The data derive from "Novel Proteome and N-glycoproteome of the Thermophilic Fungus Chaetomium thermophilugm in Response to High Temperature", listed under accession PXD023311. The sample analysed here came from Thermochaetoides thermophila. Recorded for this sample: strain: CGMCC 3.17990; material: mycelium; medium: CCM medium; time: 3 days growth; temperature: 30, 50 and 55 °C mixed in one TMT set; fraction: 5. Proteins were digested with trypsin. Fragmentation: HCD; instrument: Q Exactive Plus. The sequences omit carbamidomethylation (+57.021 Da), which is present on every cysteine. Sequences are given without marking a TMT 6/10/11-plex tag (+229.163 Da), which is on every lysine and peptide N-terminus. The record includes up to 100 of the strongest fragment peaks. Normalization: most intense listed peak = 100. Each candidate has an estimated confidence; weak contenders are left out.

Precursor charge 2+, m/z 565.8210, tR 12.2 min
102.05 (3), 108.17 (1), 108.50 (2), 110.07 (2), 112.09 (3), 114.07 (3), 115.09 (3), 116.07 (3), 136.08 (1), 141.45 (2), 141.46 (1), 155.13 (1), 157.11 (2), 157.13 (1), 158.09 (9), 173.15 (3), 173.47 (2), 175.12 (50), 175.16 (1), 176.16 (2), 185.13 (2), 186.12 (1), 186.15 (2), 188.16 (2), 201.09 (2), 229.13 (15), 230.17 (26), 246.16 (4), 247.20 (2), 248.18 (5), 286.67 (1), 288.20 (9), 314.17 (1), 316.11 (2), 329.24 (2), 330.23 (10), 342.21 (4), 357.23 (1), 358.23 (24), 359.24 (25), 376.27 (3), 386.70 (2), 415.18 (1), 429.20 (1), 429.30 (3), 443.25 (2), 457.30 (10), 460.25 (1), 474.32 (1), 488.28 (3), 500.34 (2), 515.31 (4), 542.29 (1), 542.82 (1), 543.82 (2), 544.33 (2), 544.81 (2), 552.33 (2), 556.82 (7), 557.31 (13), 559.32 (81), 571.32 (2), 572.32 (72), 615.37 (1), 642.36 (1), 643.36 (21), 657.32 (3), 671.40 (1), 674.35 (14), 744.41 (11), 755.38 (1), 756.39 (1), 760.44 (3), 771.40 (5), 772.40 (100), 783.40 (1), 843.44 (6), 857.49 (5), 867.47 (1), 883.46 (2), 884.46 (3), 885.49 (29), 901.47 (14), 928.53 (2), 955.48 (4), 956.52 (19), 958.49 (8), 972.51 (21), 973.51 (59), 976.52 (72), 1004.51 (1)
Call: QVDAEIAR
Probability correct: 0.99
Could also be: nothing close
Formula: C45[13C]4H84N13[15N]O16
Calculated monoisotopic mass: 1129.6294 Da
Mass error: -1.7 ppm
Bond coverage: 7 of 7
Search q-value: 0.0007
Protein match: DUF962 domain-containing protein (CTHT_0009230, G0S095)
Taxon: Chaetomium thermophilum
Precursor neutral mass: 1129.627 Da
Peaks accounted for: 175.12 y(1) | 246.16 y(2) | 359.24 y(3) | 488.28 y(4) | 559.32 y(5) | 674.35 y(6) | 358.23 b(1) | 457.30 b(2) | 572.32 b(3) | 643.36 b(4) | 772.40 b(5) | 885.49 b(6) | 956.52 b(7) | 157.11 y(1)-18 | 158.09 y(1)-17 | 229.13 y(2)-17 | 342.21 y(3)-17 | 542.29 y(5)-17 | 657.32 y(6)-17 | 756.39 y(7)-17 | 755.38 b(5)-17 | 867.47 b(6)-18 | 330.23 a(1) | 429.30 a(2) | 544.33 a(3) | 615.37 a(4) | 744.41 a(5) | 857.49 a(6) | 928.53 a(7) | 556.82 precursor-18^2 | 557.31 precursor-17^2 | 157.13 int IA-28 | 185.13 int IA | 201.09 int AE | 314.17 int AEI | 316.11 int DAE | 415.18 int VDAE | 429.20 int DAEI | 102.05 E immonium | 112.09 R-17 immonium | 230.17 whole tag